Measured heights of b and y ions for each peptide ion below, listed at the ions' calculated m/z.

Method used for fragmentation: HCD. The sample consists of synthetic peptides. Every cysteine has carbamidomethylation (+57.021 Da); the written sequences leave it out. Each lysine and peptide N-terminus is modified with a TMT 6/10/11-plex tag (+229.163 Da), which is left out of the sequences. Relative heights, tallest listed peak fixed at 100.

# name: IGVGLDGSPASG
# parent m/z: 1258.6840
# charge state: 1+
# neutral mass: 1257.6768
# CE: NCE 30
ProductMz,RA (%),Ion
163.071,1,y2
331.161,35,y4
343.254,52,b1
400.276,34,b2
418.193,4,y5
475.215,1,y6
499.344,52,b3
556.366,33,b4
669.450,23,b5
760.347,2,y9
784.477,100,b6
841.498,17,b7
916.437,3,y11
928.530,45,b8
1096.620,2,b10
$$$$

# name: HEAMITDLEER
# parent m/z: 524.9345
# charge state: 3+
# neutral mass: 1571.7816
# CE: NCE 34
ProductMz,RA (%),Ion
175.119,13,y1
184.118,2,b1++
248.639,35,b2++
284.158,100,b3++
304.162,24,y2
349.678,23,b4++
367.229,19,b1
381.685,2,y6++
406.220,3,b5++
433.204,15,y3
438.227,1,y7++
456.744,3,b6++
496.272,26,b2
514.258,5,b7++
546.288,47,y4
567.309,89,b3
661.315,45,y5
698.349,84,b4
762.363,87,y6
811.433,7,b5
875.447,22,y7
1006.487,5,y8
1027.508,2,b7
$$$$

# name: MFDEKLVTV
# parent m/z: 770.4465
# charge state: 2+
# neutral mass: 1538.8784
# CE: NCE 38
ProductMz,RA (%),Ion
219.134,5,y2
361.211,38,b1
508.279,13,b2
555.307,58,b5++
611.849,100,b6++
623.306,62,b3
661.383,83,b7++
711.907,22,b8++
752.349,18,b4
788.544,10,y5
917.587,20,y6
1032.614,5,y7
1109.607,2,b5
1179.682,10,y8
1222.691,3,b6
1321.759,1,b7
$$$$

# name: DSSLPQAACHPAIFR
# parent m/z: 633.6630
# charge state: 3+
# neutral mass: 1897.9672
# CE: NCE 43
ProductMz,RA (%),Ion
175.119,20,y1
302.184,2,y5++
322.187,7,y2
345.197,9,b1
370.714,2,y6++
432.229,15,b2
435.271,4,y3
506.309,8,y4
519.261,71,b3
603.361,64,y5
632.345,100,b4
729.398,2,b5
740.420,10,y6
857.457,7,b6
900.451,8,y7
928.494,5,b7
971.488,7,y8
999.531,3,b8
1042.525,7,y9
1170.584,2,y10
1267.636,3,y11
$$$$

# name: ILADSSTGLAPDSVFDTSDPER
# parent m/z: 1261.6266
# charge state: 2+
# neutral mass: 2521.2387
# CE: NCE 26
ProductMz,RA (%),Ion
175.119,8,y1
343.254,13,b1
401.214,100,y3
456.338,10,b2
516.241,2,y4
527.375,9,b3
603.273,2,y5
642.402,41,b4
704.321,31,y6
729.434,5,b5
816.466,6,b6
819.348,4,y7
917.514,8,b7
966.416,4,y8
974.536,5,b8
1065.485,1,y9
1087.620,19,b9
1152.517,21,y10
1158.657,32,b10
1364.596,19,y12
1370.736,14,b12
1435.634,7,y13
1548.718,1,y14
1556.837,1,b14
1605.739,3,y15
1818.932,3,b16
1880.851,3,y18
$$$$

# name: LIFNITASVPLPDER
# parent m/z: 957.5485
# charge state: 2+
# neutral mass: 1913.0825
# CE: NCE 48
ProductMz,RA (%),Ion
175.119,48,y1
304.162,95,y2
343.254,100,b1
456.338,48,b2
516.241,8,y4
603.407,22,b3
629.325,2,y5
717.450,35,b4
726.378,7,y6
830.534,7,b5
931.581,5,b6
1002.619,2,b7
1084.563,2,y10
$$$$

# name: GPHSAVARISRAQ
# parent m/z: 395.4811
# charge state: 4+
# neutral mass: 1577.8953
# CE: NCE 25
ProductMz,RA (%),Ion
147.076,1,y1
218.114,1,y2
261.155,27,b3++
287.192,24,b1
304.671,10,b4++
335.865,2,b8+++
340.190,4,b5++
384.244,26,b2
389.724,3,b6++
401.238,3,y7++
425.243,1,b7++
450.772,12,y8++
461.247,3,y4
478.283,2,b12+++
486.291,30,y9++
521.303,12,b3
529.807,100,y10++
574.331,3,y5
598.336,6,y11++
$$$$

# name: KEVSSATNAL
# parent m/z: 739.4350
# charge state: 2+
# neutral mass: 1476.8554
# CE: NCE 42
ProductMz,RA (%),Ion
132.102,12,y1
203.139,13,y2
317.182,2,y3
495.305,100,b5++
530.824,83,b6++
581.348,53,b7++
587.428,15,b1
638.369,54,b8++
673.888,6,b9++
716.471,18,b2
815.539,9,b3
902.571,9,b4
989.603,11,b5
1060.640,8,b6
1161.688,4,b7
1275.731,3,b8
$$$$

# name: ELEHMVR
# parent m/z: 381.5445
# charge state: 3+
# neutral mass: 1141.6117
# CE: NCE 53
ProductMz,RA (%),Ion
175.119,58,y1
274.187,14,y2
359.213,100,b1
405.228,12,y3
472.297,8,b2
$$$$

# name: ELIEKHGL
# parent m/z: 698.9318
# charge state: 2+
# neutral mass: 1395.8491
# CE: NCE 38
ProductMz,RA (%),Ion
326.182,44,y3
359.213,97,b1
472.297,80,b2
536.344,64,b5++
585.381,55,b3
604.874,100,b6++
633.385,74,b7++
683.440,59,y4
714.424,89,b4
812.483,43,y5
925.567,42,y6
1038.651,37,y7
$$$$

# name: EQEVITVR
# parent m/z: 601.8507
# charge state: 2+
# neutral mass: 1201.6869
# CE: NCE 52
ProductMz,RA (%),Ion
175.119,100,y1
274.187,12,y2
359.213,40,b1
375.235,6,y3
487.271,40,b2
587.388,5,y5
616.314,80,b3
715.382,20,b4
828.466,2,b5
844.489,1,y7
$$$$